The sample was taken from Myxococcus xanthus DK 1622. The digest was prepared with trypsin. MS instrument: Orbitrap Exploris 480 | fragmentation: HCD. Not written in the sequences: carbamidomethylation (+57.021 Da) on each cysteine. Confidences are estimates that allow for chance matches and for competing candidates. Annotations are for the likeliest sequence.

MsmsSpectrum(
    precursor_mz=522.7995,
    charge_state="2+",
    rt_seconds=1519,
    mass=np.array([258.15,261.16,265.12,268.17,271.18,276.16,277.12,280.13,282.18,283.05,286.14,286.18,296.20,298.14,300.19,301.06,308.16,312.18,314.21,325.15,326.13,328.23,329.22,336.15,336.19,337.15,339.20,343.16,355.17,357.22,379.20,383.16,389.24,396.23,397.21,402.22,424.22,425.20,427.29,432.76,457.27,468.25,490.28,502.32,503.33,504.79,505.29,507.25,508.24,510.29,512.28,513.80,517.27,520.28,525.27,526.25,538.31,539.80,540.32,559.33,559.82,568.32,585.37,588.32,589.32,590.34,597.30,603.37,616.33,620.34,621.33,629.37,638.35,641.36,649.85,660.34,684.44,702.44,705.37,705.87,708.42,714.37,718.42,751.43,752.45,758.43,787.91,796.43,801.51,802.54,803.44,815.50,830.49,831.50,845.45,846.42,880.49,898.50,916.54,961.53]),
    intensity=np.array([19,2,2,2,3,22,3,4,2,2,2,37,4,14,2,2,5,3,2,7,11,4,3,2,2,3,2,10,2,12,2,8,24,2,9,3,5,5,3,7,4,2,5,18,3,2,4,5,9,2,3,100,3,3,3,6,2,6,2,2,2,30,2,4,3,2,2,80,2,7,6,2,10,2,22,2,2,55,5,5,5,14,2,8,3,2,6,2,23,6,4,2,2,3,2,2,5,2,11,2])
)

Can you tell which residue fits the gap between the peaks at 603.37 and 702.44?
The two peaks differ by 99.07; this matches valine (V), residue mass 99.07.

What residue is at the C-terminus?
Lysine (K).

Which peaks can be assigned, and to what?
parent-H2O 2+ (513.80), y5 (603.37), y6 (702.44), y3 (389.24), y7 (801.51), y2 (276.16), y2-H2O (258.15), y4 (502.32), b3-NH3 (326.13), y8 (916.54), b6-H2O (638.35), b3 (343.16), b7-H2O (751.43), b3-H2O (325.15), b5-NH3 (526.25), b8-H2O (880.49), b4-NH3 (425.20), b4-H2O (424.22), TLL internal (328.23), VTLL internal (427.29), VVT-H2O internal (282.18), y5-H2O (585.37), VVT internal (300.19)

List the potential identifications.
QDVVTLLEK (99%)

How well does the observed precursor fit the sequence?
The calculated m/z equals 522.8004; accordingly, the error equals -1.7 ppm.

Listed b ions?
b3.

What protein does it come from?
Uncharacterized protein (MXAN_1099, Q1DDB4), residues 202 to 210.